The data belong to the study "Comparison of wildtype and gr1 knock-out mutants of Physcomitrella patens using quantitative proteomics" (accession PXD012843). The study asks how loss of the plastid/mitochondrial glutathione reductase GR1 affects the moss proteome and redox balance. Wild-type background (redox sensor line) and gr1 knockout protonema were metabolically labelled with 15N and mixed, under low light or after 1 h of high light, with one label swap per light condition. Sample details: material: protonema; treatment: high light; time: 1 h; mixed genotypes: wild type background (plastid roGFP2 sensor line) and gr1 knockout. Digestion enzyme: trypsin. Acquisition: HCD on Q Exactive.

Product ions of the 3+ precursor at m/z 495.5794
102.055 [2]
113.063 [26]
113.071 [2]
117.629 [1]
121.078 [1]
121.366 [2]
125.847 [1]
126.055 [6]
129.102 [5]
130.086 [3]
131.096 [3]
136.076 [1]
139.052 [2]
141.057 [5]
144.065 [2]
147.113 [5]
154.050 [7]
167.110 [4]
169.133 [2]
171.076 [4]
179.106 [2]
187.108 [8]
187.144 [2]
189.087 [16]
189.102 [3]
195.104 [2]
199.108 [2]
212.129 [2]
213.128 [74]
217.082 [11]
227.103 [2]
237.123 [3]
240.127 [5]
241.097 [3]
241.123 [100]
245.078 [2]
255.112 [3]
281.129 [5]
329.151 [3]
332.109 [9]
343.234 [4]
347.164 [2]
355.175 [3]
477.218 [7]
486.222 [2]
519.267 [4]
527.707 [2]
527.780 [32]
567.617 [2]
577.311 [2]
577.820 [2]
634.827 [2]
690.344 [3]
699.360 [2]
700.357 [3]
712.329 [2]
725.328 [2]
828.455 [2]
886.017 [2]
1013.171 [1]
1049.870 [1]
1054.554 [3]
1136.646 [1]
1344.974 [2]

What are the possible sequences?
#1 SEDVPEKNNEPVK | 99%

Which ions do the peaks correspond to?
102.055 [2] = imm E
113.063 [26] = ?
113.071 [2] = ?
117.629 [1] = ?
121.078 [1] = ?
121.366 [2] = ?
125.847 [1] = ?
126.055 [6] = ?
129.102 [5] = y1-H2O
130.086 [3] = y1-NH3
131.096 [3] = ?
136.076 [1] = ?
139.052 [2] = ?
141.057 [5] = ?
144.065 [2] = ?
147.113 [5] = y1
154.050 [7] = ?
167.110 [4] = ?
169.133 [2] = ?
171.076 [4] = ?
179.106 [2] = ?
187.108 [8] = ?
187.144 [2] = ?
189.087 [16] = a2
189.102 [3] = ?
195.104 [2] = ?
199.108 [2] = ?
212.129 [2] = ?
213.128 [74] = ?
217.082 [11] = b2
227.103 [2] = ?
237.123 [3] = ?
240.127 [5] = ?
241.097 [3] = ?
241.123 [100] = ?
245.078 [2] = ?
255.112 [3] = ?
281.129 [5] = ?
329.151 [3] = ?
332.109 [9] = b3
343.234 [4] = y3
347.164 [2] = ?
355.175 [3] = ?
477.218 [7] = ?
486.222 [2] = ?
519.267 [4] = y9-NH3²⁺
527.707 [2] = ?
527.780 [32] = y9²⁺
567.617 [2] = ?
577.311 [2] = y10²⁺
577.820 [2] = ?
634.827 [2] = y11²⁺
690.344 [3] = y12-H2O²⁺
699.360 [2] = ?
700.357 [3] = y6
712.329 [2] = internal-PEKNNE
725.328 [2] = ?
828.455 [2] = y7
886.017 [2] = ?
1013.171 [1] = ?
1049.870 [1] = ?
1054.554 [3] = y9
1136.646 [1] = ?
1344.974 [2] = ?

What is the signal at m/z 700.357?
It is y6 at m/z 700.357: the last 6 residues (NNEPVK), charge 1+.